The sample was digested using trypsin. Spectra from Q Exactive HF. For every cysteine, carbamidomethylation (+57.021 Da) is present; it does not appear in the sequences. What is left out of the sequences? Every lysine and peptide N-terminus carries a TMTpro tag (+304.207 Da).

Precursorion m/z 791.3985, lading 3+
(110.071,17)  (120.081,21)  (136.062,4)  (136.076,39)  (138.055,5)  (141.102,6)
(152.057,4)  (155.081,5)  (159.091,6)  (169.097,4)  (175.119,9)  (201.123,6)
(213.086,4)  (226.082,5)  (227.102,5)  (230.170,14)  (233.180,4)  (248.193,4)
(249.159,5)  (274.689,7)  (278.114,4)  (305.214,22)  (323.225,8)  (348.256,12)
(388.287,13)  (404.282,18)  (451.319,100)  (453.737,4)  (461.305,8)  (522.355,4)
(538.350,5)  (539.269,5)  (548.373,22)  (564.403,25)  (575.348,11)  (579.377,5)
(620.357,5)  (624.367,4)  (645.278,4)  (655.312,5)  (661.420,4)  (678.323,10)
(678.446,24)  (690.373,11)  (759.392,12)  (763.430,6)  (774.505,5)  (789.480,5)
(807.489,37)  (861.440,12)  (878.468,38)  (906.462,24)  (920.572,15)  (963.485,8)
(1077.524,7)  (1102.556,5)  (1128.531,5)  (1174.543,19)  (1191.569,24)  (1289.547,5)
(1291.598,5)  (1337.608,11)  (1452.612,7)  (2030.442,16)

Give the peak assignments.
imm F 120.081
imm Y 136.076
int. NY 278.114
whole tag 305.214
b1 404.282
y1 451.319
b2 461.305
y2 564.403
b3 575.348
y3-NH3 661.420
y3 678.446
b4 690.373
b5-H3PO4 759.392
y4-H2O 789.480
y4 807.489
b6-H3PO4 906.462
y5 920.572
b7-H3PO4 963.485
b8-H3PO4 1077.524
b9-H3PO4 1191.569
b9 1289.547
b10 1452.612

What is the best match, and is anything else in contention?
{"VGNDS[Phospho]FGNNYIENLK": "99%"}